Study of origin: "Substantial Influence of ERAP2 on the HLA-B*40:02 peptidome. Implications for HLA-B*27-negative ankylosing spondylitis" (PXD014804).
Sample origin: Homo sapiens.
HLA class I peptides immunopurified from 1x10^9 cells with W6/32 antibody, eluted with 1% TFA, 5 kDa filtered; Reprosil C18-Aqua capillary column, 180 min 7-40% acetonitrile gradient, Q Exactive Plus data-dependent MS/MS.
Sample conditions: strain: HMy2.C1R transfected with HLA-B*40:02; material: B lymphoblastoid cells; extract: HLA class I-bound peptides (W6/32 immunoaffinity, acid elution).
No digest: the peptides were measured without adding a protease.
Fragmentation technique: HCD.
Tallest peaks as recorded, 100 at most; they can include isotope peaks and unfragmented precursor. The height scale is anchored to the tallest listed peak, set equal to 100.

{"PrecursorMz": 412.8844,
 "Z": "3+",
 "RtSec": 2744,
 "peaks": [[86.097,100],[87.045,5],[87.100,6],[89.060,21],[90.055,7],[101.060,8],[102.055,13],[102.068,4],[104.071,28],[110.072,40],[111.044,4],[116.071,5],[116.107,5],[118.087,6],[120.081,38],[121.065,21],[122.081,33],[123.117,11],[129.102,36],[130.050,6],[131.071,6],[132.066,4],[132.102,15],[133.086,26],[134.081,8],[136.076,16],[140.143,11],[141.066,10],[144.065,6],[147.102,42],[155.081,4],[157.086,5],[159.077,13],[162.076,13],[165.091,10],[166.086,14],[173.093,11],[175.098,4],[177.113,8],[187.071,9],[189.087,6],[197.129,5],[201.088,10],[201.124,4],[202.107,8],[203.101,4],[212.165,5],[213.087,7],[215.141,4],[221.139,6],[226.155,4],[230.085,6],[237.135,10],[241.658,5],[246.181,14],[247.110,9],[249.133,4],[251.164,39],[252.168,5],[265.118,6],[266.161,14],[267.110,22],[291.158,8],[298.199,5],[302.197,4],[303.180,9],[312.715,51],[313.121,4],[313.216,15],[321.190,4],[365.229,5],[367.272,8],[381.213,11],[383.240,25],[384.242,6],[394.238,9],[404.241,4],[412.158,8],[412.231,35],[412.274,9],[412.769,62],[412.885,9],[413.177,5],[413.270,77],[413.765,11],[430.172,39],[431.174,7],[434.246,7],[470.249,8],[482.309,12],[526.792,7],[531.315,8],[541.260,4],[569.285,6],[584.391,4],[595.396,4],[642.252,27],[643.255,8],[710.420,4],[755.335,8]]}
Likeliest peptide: HEYPDLVHKV (high, 99%)
Mods: none | Intensity explained: 28% | Observed mass: 1235.631 Da
Annotation:
mz,ion
86.097,Imm-L/I
110.072,Imm-H
430.172,b3
642.252,b5
383.240,y3
267.110,b2
136.076,Imm-Y
246.181,y2
102.055,Imm-E
482.309,y4
412.885,precursor(3+)
643.255,b5 iso1
755.335,b6
431.174,b3 iso1
118.087,y1
87.100,Imm-L/I iso1
384.242,y3 iso1
241.658,y4(2+)
365.229,y3-18
298.199,y5(2+)
404.241,y7(2+)
595.396,y5
710.420,y6